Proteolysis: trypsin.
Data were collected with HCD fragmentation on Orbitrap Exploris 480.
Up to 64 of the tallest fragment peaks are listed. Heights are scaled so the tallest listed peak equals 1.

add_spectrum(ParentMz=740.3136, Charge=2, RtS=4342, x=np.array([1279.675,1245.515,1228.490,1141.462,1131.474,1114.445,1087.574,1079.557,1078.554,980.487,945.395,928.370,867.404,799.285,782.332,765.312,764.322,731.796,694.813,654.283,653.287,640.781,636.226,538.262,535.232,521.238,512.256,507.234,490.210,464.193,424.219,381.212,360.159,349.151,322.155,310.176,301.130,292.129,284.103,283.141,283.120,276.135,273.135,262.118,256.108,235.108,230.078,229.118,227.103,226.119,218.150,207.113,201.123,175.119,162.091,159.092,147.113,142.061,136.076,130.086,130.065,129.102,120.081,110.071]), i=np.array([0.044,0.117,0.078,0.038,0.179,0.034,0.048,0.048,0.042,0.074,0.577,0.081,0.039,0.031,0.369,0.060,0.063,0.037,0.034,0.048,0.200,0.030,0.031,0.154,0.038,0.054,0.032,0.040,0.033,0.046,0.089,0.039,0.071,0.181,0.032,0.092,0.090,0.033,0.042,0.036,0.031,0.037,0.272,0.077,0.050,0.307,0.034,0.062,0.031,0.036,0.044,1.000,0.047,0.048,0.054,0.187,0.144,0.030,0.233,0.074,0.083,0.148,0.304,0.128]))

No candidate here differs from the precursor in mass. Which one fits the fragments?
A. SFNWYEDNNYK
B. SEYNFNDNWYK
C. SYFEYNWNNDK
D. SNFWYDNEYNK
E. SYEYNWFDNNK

Answer A: SFNWYEDNNYK. Matched b and y ion counts: 12 for A, 2 for B, 1 for C, 7 for D and 1 for E.

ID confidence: 99%
Identified fragments: F immonium at 120.081 | y1-H2O at 129.102 | y1-NH3 at 130.086 | Y immonium at 136.076 | y1 at 147.113 | W immonium at 159.092 | a2 at 207.113 | int DN at 230.078 | b2 at 235.108 | int FN at 262.118 | int NW-CO at 273.135 | int NW at 301.130 | y2 at 310.176 | b3 at 349.151 | y3 at 424.219 | y7-H2O 2+ at 464.193 | a4 at 507.234 | y4-NH3 at 521.238 | b4 at 535.232 | y4 at 538.262 | y5 at 653.287 | prec-NH3 2+ at 731.796 | y6-H2O at 764.322 | y6-NH3 at 765.312 | y6 at 782.332 | y7-NH3 at 928.370 | y7 at 945.395 | y8-NH3 at 1114.445 | y8 at 1131.474 | y9-NH3 at 1228.490 | y9 at 1245.515